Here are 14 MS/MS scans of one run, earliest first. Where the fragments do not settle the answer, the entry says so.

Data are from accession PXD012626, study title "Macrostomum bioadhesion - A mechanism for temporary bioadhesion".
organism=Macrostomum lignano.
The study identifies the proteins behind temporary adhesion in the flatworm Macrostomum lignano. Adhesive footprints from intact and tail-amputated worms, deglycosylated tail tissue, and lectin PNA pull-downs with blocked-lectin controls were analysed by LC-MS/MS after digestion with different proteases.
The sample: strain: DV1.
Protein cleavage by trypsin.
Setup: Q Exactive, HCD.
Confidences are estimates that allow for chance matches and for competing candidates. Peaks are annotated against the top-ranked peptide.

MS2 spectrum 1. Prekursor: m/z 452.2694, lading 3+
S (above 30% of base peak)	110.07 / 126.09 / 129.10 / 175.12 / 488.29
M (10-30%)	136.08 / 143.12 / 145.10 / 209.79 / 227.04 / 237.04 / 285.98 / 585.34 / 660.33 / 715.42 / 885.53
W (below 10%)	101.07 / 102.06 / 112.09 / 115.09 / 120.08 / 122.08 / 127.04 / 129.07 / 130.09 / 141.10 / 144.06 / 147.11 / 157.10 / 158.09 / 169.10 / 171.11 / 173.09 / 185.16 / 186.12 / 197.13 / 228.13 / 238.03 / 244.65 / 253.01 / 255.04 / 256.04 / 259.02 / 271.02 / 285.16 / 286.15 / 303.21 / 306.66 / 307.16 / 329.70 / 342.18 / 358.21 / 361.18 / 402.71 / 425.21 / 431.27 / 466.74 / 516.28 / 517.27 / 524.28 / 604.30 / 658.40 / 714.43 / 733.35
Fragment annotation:
ion	m/z
y1 +R	175.12
y6	715.42
y6^2	358.21
y1-17	158.09
y2-18	286.15
a1	101.07
imm E	102.06
imm R-17	112.09
Hits:
1. QIERIRLAAER (35%)

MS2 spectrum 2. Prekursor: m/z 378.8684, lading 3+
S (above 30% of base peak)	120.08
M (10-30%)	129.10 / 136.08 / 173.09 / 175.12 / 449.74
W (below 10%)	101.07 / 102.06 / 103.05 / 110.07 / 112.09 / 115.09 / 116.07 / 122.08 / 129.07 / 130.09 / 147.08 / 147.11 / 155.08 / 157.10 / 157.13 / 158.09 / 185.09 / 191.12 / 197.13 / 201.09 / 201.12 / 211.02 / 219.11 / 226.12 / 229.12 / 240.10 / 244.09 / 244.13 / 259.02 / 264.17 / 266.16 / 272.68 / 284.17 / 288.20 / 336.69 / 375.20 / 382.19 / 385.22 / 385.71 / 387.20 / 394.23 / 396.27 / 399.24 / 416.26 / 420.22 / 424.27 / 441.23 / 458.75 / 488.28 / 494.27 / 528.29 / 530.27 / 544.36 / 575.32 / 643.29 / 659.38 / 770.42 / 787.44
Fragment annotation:
ion	m/z
y1 +R	175.12
y2 +I	288.20
y3 +Q	416.26
y4 +K	544.36
y4^2	272.68
y5 +D	659.38
y6 +Q	787.44
y6^2	394.23
y7^2 +E	458.75
y8^2 +A	494.27
b2 +FA	219.11
y1-17	158.09
y3-17	399.24
y4-17^2	264.17
y6-17	770.42
y6-18^2	385.22
y6-17^2	385.71
y7-18^2	449.74
a2	191.12
int(AE-28)	173.09
int(AE)	201.09
int(QD)	244.09
int(DK)	244.13
imm Q	101.07
imm E	102.06
imm R-17	112.09
imm F	120.08
Hits:
1. FAEQDKQIR (99%)

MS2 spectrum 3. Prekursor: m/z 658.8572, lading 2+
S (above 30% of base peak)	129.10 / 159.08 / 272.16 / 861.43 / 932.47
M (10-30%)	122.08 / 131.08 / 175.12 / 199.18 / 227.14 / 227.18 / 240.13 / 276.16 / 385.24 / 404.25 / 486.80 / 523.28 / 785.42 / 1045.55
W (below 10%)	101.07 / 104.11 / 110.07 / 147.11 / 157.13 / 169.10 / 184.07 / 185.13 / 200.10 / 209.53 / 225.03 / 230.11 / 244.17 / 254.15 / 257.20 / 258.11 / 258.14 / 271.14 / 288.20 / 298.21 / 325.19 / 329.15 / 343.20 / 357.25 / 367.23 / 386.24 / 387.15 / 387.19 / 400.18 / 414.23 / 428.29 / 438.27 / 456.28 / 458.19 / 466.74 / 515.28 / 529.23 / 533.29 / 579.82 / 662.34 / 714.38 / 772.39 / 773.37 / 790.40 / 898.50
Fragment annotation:
ion	m/z
y2 +KE	276.16
y3 +K	404.25
y4 +E	533.29
y5 +E	662.34
y6 +Q	790.40
y7 +A	861.43
y8 +A	932.47
y8^2	466.74
y9 +L	1045.55
y9^2	523.28
y10^2 +L	579.82
b2 +SA	159.08
b3 +L	272.16
b4 +L	385.24
b5 +A	456.28
y2-18	258.14
y3-18	386.24
y4-18	515.28
y6-18	772.39
y6-17	773.37
y6-17^2	387.19
b3-18	254.15
b4-18	367.23
b5-18	438.27
a2	131.08
a3	244.17
a4	357.25
a5	428.29
int(AL-28)	157.13
int(AL)	185.13
int(LL-28)	199.18
int(AQ)	200.10
int(LL)	227.18
int(QE-28)	230.11
int(KK)	257.20
int(QE)	258.11
int(AAQ)	271.14
int(ALL)	298.21
int(AQE)	329.15
int(QEE)	387.15
int(AAQE)	400.18
int(AQEE)	458.19
imm Q	101.07
Hits:
1. SALLAAQEEKKE (99%)

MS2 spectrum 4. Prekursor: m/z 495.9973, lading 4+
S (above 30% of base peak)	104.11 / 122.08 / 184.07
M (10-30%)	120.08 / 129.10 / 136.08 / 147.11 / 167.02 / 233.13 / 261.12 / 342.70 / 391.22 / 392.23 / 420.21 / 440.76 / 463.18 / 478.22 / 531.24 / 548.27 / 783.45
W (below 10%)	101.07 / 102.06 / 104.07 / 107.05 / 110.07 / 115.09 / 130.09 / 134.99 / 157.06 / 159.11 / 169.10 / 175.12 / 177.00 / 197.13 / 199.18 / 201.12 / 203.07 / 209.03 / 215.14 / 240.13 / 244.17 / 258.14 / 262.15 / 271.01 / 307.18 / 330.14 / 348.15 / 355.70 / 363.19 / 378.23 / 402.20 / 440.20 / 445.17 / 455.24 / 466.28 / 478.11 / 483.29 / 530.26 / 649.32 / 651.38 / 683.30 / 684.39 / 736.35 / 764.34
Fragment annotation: -
Hits: unknown

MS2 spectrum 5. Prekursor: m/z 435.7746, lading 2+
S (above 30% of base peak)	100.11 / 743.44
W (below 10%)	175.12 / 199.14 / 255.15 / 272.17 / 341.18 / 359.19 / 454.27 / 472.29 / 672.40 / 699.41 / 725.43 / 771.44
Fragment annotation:
ion	m/z
y1 +R	175.12
y2 +P	272.17
y4 +SL	472.29
y2-17	255.15
Hits:
1. ALTLSLPR (80%)

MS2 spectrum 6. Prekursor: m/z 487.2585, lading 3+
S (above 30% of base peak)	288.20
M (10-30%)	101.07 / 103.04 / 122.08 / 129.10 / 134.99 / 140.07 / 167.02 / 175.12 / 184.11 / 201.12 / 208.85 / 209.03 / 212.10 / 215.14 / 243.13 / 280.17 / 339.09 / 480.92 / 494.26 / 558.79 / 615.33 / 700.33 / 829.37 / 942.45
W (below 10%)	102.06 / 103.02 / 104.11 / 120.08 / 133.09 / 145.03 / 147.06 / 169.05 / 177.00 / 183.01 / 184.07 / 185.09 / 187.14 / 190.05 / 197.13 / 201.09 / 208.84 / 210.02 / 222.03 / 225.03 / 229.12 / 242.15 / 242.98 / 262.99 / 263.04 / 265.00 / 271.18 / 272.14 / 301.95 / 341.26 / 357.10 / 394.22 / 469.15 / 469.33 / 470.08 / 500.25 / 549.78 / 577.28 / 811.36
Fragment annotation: -
Hits: unassigned

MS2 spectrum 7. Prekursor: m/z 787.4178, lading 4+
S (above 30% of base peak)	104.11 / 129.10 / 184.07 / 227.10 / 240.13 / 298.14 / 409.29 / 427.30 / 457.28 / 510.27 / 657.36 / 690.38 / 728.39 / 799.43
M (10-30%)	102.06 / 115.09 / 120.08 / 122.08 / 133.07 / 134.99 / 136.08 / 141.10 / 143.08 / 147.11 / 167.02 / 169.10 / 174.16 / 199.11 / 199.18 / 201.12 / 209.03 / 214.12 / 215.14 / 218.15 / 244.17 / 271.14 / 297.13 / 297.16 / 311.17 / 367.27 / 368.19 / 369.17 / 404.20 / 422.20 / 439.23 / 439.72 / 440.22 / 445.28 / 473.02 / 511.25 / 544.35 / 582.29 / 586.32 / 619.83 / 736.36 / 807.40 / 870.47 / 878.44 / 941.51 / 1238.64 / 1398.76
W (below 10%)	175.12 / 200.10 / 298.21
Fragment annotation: -
Hits: no confident match

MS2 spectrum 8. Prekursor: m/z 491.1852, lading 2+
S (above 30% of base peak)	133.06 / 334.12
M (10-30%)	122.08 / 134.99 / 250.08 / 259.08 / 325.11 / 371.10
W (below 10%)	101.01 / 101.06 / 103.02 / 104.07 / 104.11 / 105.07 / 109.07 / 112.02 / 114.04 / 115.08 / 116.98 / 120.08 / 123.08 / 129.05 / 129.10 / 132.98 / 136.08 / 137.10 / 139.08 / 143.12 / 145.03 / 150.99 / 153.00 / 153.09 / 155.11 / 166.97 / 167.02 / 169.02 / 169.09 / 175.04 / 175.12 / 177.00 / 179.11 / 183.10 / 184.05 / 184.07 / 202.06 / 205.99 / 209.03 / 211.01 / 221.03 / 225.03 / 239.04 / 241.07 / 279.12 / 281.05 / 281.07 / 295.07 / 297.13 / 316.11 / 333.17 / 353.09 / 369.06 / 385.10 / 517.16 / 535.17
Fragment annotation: -
Hits: no reliable match

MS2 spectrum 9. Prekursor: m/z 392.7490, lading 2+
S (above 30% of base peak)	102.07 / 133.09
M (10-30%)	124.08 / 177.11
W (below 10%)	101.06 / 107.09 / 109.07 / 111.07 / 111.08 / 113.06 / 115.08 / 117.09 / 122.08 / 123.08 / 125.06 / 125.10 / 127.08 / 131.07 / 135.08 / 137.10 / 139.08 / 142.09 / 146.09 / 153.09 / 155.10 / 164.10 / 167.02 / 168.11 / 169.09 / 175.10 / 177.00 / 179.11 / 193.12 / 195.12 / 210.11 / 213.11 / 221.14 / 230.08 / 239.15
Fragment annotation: -
Hits: not identified

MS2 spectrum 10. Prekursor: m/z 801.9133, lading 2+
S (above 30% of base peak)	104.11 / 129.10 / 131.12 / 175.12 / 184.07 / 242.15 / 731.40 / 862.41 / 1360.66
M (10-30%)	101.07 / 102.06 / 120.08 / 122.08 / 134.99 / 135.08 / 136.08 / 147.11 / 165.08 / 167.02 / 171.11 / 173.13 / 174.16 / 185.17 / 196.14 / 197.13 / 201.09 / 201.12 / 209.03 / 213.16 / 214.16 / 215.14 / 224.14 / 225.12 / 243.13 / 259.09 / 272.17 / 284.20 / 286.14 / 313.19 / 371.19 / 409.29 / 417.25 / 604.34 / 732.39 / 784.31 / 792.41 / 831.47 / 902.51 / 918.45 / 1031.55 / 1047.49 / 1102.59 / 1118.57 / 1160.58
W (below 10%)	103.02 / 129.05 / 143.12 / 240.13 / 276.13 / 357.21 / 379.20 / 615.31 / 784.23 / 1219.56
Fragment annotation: -
Hits: unidentified

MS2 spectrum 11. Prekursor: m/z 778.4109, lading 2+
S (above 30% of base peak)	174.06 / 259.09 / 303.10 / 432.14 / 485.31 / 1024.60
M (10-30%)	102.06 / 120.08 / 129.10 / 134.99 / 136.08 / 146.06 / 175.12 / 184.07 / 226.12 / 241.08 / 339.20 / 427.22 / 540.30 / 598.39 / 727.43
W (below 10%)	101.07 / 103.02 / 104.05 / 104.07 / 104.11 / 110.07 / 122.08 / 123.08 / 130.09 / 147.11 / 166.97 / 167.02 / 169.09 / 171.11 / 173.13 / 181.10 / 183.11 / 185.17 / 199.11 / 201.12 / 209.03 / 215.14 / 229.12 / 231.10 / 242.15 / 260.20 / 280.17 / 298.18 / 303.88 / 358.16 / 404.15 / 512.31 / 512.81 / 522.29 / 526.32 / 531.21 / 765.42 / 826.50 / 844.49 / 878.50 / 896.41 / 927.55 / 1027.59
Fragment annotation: -
Hits: no reliable match

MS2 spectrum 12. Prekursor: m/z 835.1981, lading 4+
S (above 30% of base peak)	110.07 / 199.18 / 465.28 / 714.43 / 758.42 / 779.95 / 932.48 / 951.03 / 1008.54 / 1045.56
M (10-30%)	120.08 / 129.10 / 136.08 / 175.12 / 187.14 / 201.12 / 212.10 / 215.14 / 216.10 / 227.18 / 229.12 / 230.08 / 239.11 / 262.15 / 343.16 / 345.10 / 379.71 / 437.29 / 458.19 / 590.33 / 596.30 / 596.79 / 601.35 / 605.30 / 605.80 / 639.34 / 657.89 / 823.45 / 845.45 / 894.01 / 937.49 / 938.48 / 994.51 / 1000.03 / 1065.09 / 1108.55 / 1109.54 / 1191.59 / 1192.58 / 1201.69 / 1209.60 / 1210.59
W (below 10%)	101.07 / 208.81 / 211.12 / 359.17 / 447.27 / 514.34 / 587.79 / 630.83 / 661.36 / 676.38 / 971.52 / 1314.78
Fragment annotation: -
Hits: no confident match

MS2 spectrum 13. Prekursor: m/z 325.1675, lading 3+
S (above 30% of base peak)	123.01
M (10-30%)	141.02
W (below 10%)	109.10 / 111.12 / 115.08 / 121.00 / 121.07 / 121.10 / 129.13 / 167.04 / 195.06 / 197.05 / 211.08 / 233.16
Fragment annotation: -
Hits: unidentified

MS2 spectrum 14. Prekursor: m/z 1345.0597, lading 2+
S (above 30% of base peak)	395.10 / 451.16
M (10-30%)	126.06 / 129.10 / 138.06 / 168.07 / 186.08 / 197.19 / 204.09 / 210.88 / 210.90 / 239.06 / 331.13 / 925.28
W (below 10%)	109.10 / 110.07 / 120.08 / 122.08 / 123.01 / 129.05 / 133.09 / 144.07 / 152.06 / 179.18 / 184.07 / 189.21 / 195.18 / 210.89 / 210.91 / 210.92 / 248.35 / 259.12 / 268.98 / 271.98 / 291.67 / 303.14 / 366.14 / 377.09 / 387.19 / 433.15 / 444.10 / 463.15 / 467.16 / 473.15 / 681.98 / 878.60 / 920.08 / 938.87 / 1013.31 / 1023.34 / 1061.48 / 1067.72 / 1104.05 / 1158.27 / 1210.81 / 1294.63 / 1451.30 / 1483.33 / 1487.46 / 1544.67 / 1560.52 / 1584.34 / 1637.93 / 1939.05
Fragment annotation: -
Hits: unassigned